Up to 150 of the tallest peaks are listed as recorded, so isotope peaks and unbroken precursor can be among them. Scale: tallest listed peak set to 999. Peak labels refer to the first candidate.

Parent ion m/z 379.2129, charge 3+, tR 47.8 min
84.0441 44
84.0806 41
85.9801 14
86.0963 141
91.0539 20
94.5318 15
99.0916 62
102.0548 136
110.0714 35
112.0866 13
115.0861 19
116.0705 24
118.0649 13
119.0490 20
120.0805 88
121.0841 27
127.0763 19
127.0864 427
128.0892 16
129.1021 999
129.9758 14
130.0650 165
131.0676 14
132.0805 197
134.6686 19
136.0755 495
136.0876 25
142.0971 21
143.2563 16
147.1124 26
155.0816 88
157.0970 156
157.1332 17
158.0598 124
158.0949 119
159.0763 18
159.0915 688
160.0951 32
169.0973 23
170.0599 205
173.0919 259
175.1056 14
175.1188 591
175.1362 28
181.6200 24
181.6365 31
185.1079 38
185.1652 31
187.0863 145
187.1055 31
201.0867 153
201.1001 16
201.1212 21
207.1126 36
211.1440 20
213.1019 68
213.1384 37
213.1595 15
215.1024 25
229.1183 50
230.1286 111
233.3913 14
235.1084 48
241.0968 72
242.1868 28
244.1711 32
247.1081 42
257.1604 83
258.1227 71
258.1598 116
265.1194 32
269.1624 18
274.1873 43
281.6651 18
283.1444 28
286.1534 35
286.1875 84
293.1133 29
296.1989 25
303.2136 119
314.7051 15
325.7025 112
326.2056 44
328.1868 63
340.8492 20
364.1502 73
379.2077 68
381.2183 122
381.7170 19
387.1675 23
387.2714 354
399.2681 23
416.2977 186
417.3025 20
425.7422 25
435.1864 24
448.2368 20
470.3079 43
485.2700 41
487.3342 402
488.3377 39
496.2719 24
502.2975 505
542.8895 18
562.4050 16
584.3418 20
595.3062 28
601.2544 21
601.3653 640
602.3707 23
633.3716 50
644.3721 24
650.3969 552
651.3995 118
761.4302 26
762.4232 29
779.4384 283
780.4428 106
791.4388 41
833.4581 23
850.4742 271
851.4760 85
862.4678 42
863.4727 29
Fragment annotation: y1+ +R 175.1188 | y2+ +K 303.2136 | y3+ +L 416.2977 | y4+ +A 487.3342 | y4++ 244.1711 | y5+ +Y 650.3969 | y5++ 325.7025 | y6+ +E 779.4384 | y7+ +A 850.4742 | y7++ 425.7422 | b2+ +VW 286.1534 | y1-NH3+ 158.0949 | y2-NH3+ 286.1875 | y3-NH3+ 399.2681 | y4-NH3+ 470.3079 | y5-NH3+ 633.3716 | y6-H2O+ 761.4302 | y6-H2O++ 381.2183 | y7-NH3+ 833.4581 | a2+ 258.1598 | internal-AE-CO 173.0919 | internal-AE 201.0867 | internal-YA-CO 207.1126 | internal-WA-CO 230.1286 | internal-YA 235.1084 | internal-LK 242.1868 | internal-WA 258.1227 | internal-EY-CO 265.1194 | internal-EY 293.1133 | internal-AEY 364.1502 | internal-WAE 387.1675 | internal-AEYA 435.1864 | Imm-E-H2O 84.0441 | Imm-K-NH3 84.0806 | Imm-L/I 86.0963 | Imm-E 102.0548 | Imm-R-NH3 112.0866 | Imm-Y 136.0755 | Imm-W 159.0915 | Imm-W isotope 160.0951 | y5++ isotope 326.2056 | y6-H2O++ isotope 381.7170 | y3+ isotope 417.3025 | y4+ isotope 488.3377 | y5+ isotope 651.3995 | y6+ isotope 780.4428 | y7+ isotope 851.4760
Best match: VWAEYALKR
Confidence: 0.99
Other candidates: none
PTMs: none; Theoretical neutral mass: 1134.6186 Da; Share of listed intensity explained: 51%; Bonds covered: 7 of 8; Measured neutral mass: 1134.617 Da

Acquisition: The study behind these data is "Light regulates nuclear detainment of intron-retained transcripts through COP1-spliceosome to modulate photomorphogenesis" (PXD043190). Taxon: Arabidopsis thaliana. Sample conditions: genotype: DCS3 overexpression (HA tag); treatment: immunoprecipitation bait DCS3 (HA tag). Cleaved with trypsin. Spectra from Orbitrap Fusion, fragmentation method HCD.